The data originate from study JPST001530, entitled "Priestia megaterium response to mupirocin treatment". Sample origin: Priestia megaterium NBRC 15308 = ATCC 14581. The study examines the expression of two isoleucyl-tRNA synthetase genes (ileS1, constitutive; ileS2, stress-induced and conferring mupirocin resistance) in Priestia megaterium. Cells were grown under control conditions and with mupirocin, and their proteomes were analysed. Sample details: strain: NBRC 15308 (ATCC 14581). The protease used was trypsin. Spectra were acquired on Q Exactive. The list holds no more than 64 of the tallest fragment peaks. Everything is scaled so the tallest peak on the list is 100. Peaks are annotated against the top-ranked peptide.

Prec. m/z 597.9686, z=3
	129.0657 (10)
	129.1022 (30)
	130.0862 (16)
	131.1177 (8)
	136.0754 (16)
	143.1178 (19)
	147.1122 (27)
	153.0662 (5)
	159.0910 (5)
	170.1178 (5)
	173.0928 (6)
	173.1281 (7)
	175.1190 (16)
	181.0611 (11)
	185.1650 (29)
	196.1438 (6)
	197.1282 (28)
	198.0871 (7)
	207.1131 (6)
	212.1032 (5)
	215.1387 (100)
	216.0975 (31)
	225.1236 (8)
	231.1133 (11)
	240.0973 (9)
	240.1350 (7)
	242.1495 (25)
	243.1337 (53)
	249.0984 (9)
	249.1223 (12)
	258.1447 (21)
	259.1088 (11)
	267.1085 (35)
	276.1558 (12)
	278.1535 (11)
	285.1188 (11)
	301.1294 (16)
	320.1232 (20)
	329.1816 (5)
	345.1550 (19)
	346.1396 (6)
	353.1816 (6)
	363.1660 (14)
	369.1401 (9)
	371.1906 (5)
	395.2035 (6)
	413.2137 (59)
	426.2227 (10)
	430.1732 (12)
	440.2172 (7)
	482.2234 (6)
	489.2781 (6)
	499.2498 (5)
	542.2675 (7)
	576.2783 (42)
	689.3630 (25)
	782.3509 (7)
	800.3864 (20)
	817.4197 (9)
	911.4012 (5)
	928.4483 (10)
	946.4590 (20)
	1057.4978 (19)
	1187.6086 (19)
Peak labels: y1 +K 147.1122; y2 +E 276.1558; y3 +H 413.2137; y3(2+) 207.1131; y4 +Y 576.2783; y5 +L 689.3630; y6 +Q 817.4197; y7 +E 946.4590; y9 +LQ 1187.6086; b2 +IE 243.1337; y1-H2O 129.1022; y1-NH3 130.0862; y2-H2O 258.1447; y3-H2O 395.2035; y6-NH3 800.3864; y7-H2O 928.4483; y8-NH3 1057.4978; b2-H2O 225.1236; a2 215.1387; SQ-H2O internal 198.0871; SQ internal 216.0975; QL internal 242.1495; HE-H2O internal 249.0984; HE internal 267.1085; YH internal 301.1294; SQL internal 329.1816; FSQ-H2O internal 345.1550; LQE-H2O internal 353.1816; FSQ internal 363.1660; LQE internal 371.1906; YHE internal 430.1732; QLQE internal 499.2498; imm(Y) 136.0754
Possible identities: {"IEFSQLQEQLYHEK": "confident"}
Theoretical neutral mass: 1790.8839 Da
Precursor mass error: +0.0 ppm
Matched intensity: 69%
Backbone bonds with an ion: 9 of 13
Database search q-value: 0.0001
From protein: Insulinase family protein (BG04_1043, A0A0B6AUB6)
Observed mass: 1790.884 Da